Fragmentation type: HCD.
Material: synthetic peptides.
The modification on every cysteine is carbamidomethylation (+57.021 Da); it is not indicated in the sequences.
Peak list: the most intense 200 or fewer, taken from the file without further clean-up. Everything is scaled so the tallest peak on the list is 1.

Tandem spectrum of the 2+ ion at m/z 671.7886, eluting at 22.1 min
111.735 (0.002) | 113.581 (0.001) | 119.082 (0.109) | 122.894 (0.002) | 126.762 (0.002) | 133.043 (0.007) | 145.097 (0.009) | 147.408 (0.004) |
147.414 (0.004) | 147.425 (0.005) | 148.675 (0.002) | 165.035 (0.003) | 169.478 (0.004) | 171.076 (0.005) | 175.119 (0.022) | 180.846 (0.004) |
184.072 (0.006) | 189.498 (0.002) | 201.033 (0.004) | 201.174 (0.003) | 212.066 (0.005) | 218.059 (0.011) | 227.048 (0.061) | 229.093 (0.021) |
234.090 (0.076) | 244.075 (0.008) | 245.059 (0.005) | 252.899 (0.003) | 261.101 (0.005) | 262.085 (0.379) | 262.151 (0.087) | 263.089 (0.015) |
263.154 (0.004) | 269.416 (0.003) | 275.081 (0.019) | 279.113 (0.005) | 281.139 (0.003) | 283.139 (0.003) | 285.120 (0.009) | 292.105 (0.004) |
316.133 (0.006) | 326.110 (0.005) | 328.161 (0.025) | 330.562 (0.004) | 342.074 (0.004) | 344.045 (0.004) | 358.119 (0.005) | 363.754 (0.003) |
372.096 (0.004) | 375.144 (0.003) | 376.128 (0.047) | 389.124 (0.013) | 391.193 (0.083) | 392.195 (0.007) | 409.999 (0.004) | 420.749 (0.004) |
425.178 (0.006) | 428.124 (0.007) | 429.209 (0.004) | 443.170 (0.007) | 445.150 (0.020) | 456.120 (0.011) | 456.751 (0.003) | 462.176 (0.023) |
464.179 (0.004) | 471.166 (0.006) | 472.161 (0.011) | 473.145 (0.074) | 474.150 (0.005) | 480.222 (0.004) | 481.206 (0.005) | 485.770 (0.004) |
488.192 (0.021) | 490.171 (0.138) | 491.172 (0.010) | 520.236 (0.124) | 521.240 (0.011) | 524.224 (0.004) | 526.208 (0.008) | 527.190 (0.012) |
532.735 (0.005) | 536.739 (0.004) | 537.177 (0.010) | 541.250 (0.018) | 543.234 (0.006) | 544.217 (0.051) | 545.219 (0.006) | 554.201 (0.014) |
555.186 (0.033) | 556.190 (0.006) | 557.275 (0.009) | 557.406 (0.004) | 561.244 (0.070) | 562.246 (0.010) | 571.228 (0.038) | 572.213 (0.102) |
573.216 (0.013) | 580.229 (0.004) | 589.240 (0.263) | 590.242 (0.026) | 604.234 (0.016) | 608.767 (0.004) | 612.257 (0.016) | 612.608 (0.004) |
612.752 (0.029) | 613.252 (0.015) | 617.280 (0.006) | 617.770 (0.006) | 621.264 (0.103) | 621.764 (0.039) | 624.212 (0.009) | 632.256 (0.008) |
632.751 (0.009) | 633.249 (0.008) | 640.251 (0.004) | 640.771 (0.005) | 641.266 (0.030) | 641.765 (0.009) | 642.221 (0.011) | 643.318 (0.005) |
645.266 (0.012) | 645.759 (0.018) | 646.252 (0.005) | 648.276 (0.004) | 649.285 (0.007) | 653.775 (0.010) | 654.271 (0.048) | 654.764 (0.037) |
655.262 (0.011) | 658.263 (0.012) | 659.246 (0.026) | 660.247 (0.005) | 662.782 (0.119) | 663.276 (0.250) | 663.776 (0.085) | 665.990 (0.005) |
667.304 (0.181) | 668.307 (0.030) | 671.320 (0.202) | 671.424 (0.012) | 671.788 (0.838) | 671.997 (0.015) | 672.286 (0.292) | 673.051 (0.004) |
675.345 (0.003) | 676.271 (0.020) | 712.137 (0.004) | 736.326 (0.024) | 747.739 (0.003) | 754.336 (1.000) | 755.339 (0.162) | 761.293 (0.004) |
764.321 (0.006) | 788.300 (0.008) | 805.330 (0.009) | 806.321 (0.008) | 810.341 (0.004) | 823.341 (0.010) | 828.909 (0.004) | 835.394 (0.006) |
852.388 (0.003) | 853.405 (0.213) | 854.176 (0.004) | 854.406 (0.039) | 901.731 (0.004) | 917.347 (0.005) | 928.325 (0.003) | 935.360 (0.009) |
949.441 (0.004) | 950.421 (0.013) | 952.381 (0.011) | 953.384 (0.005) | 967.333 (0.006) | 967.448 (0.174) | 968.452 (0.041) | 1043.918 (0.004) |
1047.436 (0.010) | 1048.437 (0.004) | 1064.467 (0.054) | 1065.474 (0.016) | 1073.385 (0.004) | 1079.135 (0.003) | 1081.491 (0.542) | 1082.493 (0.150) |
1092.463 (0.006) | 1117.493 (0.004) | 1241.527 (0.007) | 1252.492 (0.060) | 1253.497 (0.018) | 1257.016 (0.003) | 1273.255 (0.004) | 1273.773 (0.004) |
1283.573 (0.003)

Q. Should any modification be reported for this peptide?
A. No modification to report.

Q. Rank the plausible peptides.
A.
- TCNNVSFEESR: 0.99

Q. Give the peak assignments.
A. {"175.119": "y1 +R", "262.151": "y2 +S", "391.193": "y3 +E", "520.236": "y4 +E", "667.304": "y5 +F", "754.336": "y6 +S", "853.405": "y7 +V", "967.448": "y8 +N", "1081.491": "y9 +N", "541.250": "y9 2+", "1241.527": "y10 +C", "621.264": "y10 2+", "262.085": "b2 +TC", "376.128": "b3 +N", "490.171": "b4 +N", "589.240": "b5 +V", "676.271": "b6 +S", "823.341": "b7 +F", "952.381": "b8 +E", "736.326": "y6-H2O", "835.394": "y7-H2O", "949.441": "y8-H2O", "950.421": "y8-NH3", "1064.467": "y9-NH3", "532.735": "y9-NH3 2+", "612.257": "y10-H2O 2+", "612.752": "y10-NH3 2+", "244.075": "b2-H2O", "358.119": "b3-H2O", "472.161": "b4-H2O", "473.145": "b4-NH3", "571.228": "b5-H2O", "572.213": "b5-NH3", "658.263": "b6-H2O", "659.246": "b6-NH3", "805.330": "b7-H2O", "806.321": "b7-NH3", "935.360": "b8-NH3", "234.090": "a2", "462.176": "a4", "561.244": "a5", "648.276": "a6", "662.782": "p-H2O 2+", "663.276": "p-NH3 2+", "671.788": "p 2+", "229.093": "internal NN", "275.081": "internal CN", "328.161": "internal NNV", "389.124": "internal CNN", "488.192": "internal CNNV", "133.043": "imm. C(cam)", "263.089": "b2 iso1", "263.154": "y2 iso1", "392.195": "y3 iso1", "474.150": "b4-NH3 iso1", "491.172": "b4 iso1", "521.240": "y4 iso1", "562.246": "a5 iso1", "573.216": "b5-NH3 iso1", "590.242": "b5 iso1", "613.252": "y10-NH3 2+ iso1", "621.764": "y10 2+ iso1", "660.247": "b6-NH3 iso1", "663.776": "p-NH3 2+ iso1", "668.307": "y5 iso1", "672.286": "p 2+ iso1", "755.339": "y6 iso1", "854.406": "y7 iso1", "953.384": "b8 iso1", "968.452": "y8 iso1", "1065.474": "y9-NH3 iso1", "1082.493": "y9 iso1"}

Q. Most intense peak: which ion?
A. The signal at m/z 754.336 corresponds to y6, namely the last 6 residues (SFEESR), charge 1+.

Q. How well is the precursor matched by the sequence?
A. Computed m/z 671.7882, giving +0.5 ppm error.

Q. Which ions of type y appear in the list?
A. y1, y2, y3, y4, y5, y6, y7, y8, y9 and y10.

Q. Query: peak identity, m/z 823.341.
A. The signal at m/z 823.341 corresponds to b7, namely the first 7 residues (TCNNVSF), charge 1+.